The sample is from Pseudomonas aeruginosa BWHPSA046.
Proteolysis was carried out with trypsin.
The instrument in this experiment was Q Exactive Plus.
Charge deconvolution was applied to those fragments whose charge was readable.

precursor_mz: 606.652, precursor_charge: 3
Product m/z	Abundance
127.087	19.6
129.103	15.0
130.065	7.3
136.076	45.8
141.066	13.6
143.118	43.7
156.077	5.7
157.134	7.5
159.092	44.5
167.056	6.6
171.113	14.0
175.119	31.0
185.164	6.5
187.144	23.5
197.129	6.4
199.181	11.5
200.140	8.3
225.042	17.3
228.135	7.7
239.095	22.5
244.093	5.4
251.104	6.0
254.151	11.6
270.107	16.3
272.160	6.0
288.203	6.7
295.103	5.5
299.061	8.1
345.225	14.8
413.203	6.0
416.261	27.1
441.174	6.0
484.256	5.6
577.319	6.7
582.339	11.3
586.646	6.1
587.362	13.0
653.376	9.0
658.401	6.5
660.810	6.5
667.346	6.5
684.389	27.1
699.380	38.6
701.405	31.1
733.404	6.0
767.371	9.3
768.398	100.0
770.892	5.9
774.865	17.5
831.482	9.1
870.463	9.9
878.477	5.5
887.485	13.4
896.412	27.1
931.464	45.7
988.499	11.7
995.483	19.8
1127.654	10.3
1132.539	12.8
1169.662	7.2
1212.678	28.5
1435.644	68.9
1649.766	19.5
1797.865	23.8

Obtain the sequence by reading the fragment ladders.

The precursor has m/z 606.652 and charge 3+, which gives a neutral mass of 1816.934 Da.

y series, C-terminal end first, starting from the mass of water plus a proton (19.018):
y1 175.119: +156.101 = R
y2 288.203: +113.084 = L/I
y3 345.225: +57.022 = G
y4 416.261: +71.036 = A
y5 587.362: +171.101 = K(+43.01)
y6 701.405: +114.043 = N
y7 887.485: +186.080 = W
Gap from the last y ion to MH+: 930.46 = residues left unassigned

With a proton (1.007) as the starting point, the b ladder from the N-terminus reads:
b? 582.339: +581.332 = residues left unassigned
b? 653.376: +71.037 = A
b? 768.398: +115.022 = D
b? 931.464: +163.066 = Y

Sequence with mass gaps: (581.332 Da)ADYWNK(carb)AGLR. Each L may be isoleucine.

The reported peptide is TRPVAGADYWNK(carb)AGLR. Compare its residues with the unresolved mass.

581.332 = TRPVAG (calculated 581.329)
Calculated mass 1816.933 Da; observed 1816.934 Da.

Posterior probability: 90%
Ion assignments: 136.076 -> Imm-Y; 143.118 -> internal VA-CO; 159.092 -> Imm-W; 171.113 -> internal VA; 175.119 -> y1; 197.129 -> internal PV; 228.135 -> internal VAG; 244.093 -> internal GAD; 288.203 -> y2; 345.225 -> y3; 416.261 -> y4; 582.339 -> b6; 587.362 -> y5; 653.376 -> b7; 701.405 -> y6; 768.398 -> b8; 870.463 -> y7-NH3; 887.485 -> y7; 931.464 -> b9